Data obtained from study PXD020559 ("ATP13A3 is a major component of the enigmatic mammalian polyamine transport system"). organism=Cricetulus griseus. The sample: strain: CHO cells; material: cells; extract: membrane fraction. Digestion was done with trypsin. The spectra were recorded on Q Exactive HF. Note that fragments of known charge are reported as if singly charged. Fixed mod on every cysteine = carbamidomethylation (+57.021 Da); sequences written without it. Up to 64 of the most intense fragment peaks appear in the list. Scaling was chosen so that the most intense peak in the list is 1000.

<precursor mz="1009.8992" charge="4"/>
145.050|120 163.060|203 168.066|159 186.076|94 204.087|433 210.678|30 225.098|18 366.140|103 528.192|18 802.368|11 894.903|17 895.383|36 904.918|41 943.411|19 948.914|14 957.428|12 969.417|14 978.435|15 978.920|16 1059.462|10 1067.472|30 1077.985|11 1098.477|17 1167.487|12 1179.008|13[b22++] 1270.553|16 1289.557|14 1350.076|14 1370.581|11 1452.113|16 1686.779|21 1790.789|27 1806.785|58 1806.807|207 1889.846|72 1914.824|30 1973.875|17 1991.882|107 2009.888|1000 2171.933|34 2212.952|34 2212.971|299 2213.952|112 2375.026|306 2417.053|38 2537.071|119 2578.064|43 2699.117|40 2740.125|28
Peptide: GKKVNMALGFSDFDLSEGDDDDGDDGEEEGNDVDNNSD - 60%
Observed mass: 4035.568 Da